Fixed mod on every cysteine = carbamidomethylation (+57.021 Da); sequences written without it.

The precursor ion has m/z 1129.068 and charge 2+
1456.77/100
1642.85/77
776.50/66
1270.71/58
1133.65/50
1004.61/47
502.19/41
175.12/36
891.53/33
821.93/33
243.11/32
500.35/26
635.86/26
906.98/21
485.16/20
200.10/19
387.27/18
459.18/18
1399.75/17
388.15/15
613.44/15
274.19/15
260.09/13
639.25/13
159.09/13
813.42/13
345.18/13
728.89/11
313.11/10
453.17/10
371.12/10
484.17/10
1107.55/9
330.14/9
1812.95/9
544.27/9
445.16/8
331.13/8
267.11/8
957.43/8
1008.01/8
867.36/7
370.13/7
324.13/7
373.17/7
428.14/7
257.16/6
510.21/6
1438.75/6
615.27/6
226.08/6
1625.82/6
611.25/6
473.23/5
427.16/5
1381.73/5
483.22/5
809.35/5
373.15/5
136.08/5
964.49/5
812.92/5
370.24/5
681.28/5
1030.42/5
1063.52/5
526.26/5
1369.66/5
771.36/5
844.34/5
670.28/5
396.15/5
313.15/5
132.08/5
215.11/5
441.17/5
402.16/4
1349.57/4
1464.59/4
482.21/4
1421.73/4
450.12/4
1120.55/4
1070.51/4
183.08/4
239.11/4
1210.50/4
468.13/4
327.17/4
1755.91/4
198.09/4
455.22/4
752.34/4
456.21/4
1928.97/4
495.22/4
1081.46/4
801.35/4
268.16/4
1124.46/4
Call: [+43.0058]-AQSDGIWGEHEIDYILLVR (prob. 99%)
Modifications: carbamylation on the N-terminus; Calculated monoisotopic mass: 2256.1175 Da; Share of listed intensity explained: 79%; From protein: Isopentenyl-diphosphate Delta-isomerase 1 (IDI1, Q13907); Residues: 138-156; Observed mass: 2256.121 Da
Fragment matches: 136.08: Imm-Y, 159.09: Imm-W, 175.12: y1, 215.11: a2, 226.08: b2-NH3, 239.11: EH-CO internal, 243.11: b2, 257.16: y2-NH3, 260.09: SDG internal, 267.11: EH internal, 274.19: y2, 313.11: b3-NH3, 324.13: GEH internal, 330.14: b3, 331.13: QSD internal, 370.24: y3-NH3, 373.15: WGE internal, 373.17: SDGI internal, 387.27: y3, 388.15: QSDG internal, 396.15: EHE internal, 427.16: b4-H2O, 428.14: b4-NH3, 445.16: b4, 453.17: GEHE internal, 484.17: b5-H2O, 485.16: b5-NH3, 495.22: HEID internal, 500.35: y4, 502.19: b5, 510.21: WGEH internal, 613.44: y5, 615.27: b6, 635.86: y10^2, 728.89: y12^2, 776.50: y6, 801.35: b7, 812.92: y13-H2O^2, 813.42: y13-NH3^2, 821.93: y13^2, 891.53: y7, 906.98: y15^2, 964.49: y16^2, 1004.61: y8, 1008.01: y17^2, 1063.52: y18-NH3^2, 1120.55: p-NH3^2, 1133.65: y9, 1270.71: y10, 1349.57: b12-NH3, 1381.73: y11-H2O, 1399.75: y11, 1456.77: y12, 1464.59: b13-NH3, 1625.82: y13-NH3, 1642.85: y13, 1812.95: y15

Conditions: Source species: Homo sapiens. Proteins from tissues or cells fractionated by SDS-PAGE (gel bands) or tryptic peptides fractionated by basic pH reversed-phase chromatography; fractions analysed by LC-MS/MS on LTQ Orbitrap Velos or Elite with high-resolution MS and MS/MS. Experimental condition: clinical group: histologically normal; time: fetal; material: testis; extract: basic reversed-phase peptide fractionation; method: basic reversed-phase fractionation, LTQ Orbitrap Elite; fraction: 12. Digestion of the proteins employed trypsin. Peptide fragmentation: HCD.